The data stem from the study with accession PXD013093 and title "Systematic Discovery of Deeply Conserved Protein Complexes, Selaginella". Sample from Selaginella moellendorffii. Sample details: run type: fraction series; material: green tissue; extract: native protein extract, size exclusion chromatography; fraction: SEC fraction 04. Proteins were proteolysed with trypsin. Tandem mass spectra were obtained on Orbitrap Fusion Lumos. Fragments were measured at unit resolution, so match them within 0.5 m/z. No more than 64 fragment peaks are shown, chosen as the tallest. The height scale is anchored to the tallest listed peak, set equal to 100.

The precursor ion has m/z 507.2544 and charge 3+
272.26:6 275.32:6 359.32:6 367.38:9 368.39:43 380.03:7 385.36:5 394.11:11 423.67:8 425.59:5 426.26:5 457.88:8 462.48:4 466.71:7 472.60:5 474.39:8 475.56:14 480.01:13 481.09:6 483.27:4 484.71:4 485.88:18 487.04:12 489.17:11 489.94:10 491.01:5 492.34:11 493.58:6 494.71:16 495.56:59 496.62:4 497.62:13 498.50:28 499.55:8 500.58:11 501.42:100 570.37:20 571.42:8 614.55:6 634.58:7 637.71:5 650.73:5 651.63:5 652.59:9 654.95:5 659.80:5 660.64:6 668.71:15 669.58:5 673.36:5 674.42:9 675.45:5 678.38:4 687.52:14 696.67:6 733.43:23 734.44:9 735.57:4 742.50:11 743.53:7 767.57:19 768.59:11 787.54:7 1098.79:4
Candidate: EGLKLEDTDDEKK (highly likely)
Intensity explained: 11% | Cleavages seen: 3 of 12 | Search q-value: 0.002 | Neutral mass: 1518.741 Da
Explained peaks:
a3 272.26
y2 275.32
y6 2+ 368.39
b9-H2O 2+ 492.34
b12 2+ 687.52